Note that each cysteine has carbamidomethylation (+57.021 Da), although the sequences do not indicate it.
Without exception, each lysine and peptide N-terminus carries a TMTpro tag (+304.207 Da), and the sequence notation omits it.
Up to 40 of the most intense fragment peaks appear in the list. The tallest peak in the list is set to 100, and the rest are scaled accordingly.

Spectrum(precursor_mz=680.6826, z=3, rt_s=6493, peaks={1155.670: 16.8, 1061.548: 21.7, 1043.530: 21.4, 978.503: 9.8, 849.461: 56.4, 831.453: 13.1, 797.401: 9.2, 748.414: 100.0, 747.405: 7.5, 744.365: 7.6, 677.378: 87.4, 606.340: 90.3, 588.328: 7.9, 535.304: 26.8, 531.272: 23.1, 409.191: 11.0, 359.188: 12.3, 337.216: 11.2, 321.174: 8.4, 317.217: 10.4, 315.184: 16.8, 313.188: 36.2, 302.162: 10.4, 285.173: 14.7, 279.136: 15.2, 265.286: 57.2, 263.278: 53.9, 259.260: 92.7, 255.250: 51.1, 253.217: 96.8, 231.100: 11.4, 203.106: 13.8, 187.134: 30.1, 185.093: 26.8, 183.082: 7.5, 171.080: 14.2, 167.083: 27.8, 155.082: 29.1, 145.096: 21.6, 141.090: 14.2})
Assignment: ETAAATETLESTTAGPSV
Match probability: 90%
Theoretical neutral mass: 2039.0231 Da; Explained intensity: 38%; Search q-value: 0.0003; Taxon: Cricetulus griseus; Order not fixed by the main ion series: E1-T2, T8-T12, T13-A14, G15-V18
Annotation: 748.414 -> b5 | 606.340 -> b3 | 677.378 -> b4 | 849.461 -> b6 | 535.304 -> b2 | 531.272 -> y6 | 1061.548 -> b8-H2O | 831.453 -> b6-H2O | 359.188 -> y4 | 978.503 -> b7 | 588.328 -> b3-H2O

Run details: organism=Cricetulus griseus. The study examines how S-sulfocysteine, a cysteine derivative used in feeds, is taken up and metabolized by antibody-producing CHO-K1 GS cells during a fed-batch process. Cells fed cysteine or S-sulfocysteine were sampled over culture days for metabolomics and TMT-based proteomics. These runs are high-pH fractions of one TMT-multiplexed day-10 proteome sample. The sample: run type: fraction series; strain: CHO-K1 GS; material: cells; extract: tryptic peptides, high pH reversed-phase fraction; fraction: fraction 1. enzyme=trypsin. MS instrument: timsTOF Pro.